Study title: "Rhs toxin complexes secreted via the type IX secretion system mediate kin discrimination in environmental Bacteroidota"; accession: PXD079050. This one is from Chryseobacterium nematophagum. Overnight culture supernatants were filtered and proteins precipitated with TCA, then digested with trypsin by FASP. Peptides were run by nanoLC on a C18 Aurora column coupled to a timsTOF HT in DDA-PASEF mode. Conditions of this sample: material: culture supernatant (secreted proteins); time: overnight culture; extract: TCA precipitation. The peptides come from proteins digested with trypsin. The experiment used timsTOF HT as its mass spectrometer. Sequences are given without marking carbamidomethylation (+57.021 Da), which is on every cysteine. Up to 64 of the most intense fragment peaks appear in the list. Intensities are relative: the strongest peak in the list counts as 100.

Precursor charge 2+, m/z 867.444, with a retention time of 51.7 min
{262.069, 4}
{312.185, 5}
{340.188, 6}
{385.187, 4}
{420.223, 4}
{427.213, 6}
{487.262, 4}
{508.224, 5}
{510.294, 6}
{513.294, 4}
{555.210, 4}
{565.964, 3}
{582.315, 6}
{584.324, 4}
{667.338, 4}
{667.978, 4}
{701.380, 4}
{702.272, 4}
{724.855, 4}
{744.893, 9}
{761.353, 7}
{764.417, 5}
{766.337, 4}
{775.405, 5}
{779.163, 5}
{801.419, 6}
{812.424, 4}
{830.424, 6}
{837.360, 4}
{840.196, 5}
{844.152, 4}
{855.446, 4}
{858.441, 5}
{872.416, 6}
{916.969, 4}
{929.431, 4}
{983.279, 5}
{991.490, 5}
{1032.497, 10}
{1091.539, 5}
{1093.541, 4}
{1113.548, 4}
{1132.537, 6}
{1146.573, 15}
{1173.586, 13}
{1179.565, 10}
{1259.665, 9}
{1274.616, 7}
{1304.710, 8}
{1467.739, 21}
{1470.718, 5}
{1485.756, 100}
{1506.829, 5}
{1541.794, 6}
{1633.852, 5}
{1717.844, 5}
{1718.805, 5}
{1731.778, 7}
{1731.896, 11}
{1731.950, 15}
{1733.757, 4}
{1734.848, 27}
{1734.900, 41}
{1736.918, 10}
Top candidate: TFPEILEEQNISWK, probability 0.99
Elemental formula: C80H120N18O25
Source protein: Phospholipase C, phosphocholine-specific (D1632_18070, A0A3M7L658)
Protein positions: 223-236
Taxon: Chryseobacterium nematophagum
Ions assigned: 1485.756 is y12, 1467.739 is y12-H2O, 1146.573 is y9, 1259.665 is y10, 830.424 is b7, 775.405 is y6, 858.441 is precursor-H2O++, 420.223 is y3, 812.424 is b7-H2O, 701.380 is b6